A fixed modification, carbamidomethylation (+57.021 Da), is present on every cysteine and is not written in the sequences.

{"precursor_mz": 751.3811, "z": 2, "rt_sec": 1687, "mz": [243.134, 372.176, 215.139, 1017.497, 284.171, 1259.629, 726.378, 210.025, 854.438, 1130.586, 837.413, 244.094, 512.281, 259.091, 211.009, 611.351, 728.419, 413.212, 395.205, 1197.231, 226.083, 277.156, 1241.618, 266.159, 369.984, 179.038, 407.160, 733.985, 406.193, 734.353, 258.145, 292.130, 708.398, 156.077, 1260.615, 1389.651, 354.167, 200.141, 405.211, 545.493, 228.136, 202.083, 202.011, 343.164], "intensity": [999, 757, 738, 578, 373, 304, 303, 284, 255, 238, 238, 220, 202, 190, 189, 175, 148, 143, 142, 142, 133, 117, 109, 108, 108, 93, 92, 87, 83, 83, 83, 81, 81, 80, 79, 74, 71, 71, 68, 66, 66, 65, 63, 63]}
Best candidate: IEELYQDVVEHK
Confidence: firm, 99%
PTMs: none
Molecular formula: C67H104N16O23
Monoisotopic mass: 1500.7460 Da
Mass error: +1.1 ppm
Matched intensity: 74%
Bonds covered: 9 of 11
Observed mass: 1500.748 Da
Fragment matches:
215.139: a2
243.134: b2
244.094: internal-QD
259.091: internal-EE
266.159: y2-H2O
277.156: internal-LY
284.171: y2
292.130: internal-YQ
354.167: b3-H2O
372.176: b3
395.205: y3-H2O
405.211: internal-LYQ
413.212: y3
512.281: y4
611.351: y5
726.378: y6
837.413: y7-NH3
854.438: y7
1017.497: y8
1130.586: y9
1241.618: y10-H2O
1259.629: y10

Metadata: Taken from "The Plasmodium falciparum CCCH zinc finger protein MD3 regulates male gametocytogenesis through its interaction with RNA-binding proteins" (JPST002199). Experimental condition: organism: Plasmodium falciparum. For digestion, trypsin was used. The fragments were produced by HCD.